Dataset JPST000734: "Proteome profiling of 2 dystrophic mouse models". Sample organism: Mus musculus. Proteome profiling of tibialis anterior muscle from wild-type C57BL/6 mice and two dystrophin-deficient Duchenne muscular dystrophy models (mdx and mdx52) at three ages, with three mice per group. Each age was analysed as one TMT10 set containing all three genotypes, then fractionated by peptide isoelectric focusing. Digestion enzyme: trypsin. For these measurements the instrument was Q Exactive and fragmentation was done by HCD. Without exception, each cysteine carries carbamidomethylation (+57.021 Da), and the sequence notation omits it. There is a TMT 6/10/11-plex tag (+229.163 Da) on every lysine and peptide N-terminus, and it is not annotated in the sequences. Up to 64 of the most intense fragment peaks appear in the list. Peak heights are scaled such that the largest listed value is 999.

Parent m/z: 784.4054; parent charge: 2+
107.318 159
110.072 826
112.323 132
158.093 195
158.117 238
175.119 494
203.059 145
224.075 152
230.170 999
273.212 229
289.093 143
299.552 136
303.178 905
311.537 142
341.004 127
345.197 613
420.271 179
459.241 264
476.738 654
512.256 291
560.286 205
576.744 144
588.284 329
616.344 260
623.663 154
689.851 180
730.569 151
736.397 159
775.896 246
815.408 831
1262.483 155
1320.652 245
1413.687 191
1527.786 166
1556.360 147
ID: DNELNHAIEQR
Confidence: almost certain
Mods: only the fixed ones; Molecular formula: C62[13C]4H107N20[15N]O23; Calculated monoisotopic mass: 1566.7953 Da; Error: +0.6 ppm; Matched intensity: 67%; Bond coverage: 8 of 10; Protein match: Myopalladin (Mypn, Q5DTJ9); Protein's organism: Mus musculus
Peak identities: H immonium (110.072), y1-NH3+ (158.093), y1+ (175.119), tag ion (230.170), y2+ (303.178), b1+ (345.197), b2+ (459.241), b6++ (476.738), b7++ (512.256), a3+ (560.286), b3+ (588.284), y5+ (616.344), prec-NH3++ (775.896), b5+ (815.408)